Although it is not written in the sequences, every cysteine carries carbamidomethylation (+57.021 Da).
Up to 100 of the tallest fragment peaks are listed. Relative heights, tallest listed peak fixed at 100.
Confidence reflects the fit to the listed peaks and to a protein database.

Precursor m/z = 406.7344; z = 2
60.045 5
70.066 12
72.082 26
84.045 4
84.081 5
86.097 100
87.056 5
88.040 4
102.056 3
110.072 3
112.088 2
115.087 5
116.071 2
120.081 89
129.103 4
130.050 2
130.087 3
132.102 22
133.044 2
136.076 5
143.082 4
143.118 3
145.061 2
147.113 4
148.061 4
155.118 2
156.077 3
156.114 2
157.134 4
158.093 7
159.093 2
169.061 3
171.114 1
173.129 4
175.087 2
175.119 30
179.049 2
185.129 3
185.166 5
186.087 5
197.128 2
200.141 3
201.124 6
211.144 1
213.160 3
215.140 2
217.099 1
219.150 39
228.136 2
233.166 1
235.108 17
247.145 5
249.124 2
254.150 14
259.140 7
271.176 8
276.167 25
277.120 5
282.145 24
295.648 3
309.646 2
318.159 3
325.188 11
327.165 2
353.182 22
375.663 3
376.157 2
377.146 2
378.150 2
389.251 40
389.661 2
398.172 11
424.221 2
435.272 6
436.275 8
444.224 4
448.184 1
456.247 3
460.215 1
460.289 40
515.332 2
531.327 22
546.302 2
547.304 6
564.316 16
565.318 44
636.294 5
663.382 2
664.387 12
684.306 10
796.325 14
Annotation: 175.119 y1 +R, 276.167 y2 +T, 389.251 y3 +I, 460.289 y4 +A, 531.327 y5 +A, 169.061 b2 +[Gln->pyro-Glu]-QG, 282.145 b3 +L, 353.182 b4 +A, 424.221 b5 +A, 158.093 y1-NH3, 259.140 y2-NH3, 84.045 a1, 254.150 a3, 325.188 a4, 86.097 Imm-L/I, 112.088 Imm-R-NH3
Candidate sequences: {"[Gln->pyro-Glu]-QGLAAITR": "confident"}
Mods: cyclisation to pyroglutamate on the N-terminus; Molecular formula: C35H61N11O11; Calculated monoisotopic mass: 811.4552 Da; Precursor error: -1.2 ppm; Intensity explained: 41%; Observed mass: 811.454 Da

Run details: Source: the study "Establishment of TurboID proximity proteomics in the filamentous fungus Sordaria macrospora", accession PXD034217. The sample derives from Sordaria macrospora. Sample conditions: material: mycelium; medium: Sordaria Westergaard's medium with 50 nM biotin and 40 mg/L arginine; time: 4 days growth; treatment: biotin boost 10 µM, 30 min; extract: biotin affinity purification (Strep-Tactin). Digestion protease: trypsin. The experiment used Q Exactive HF as its mass spectrometer. The software merged each recognised isotope cluster into one peak at charge 1.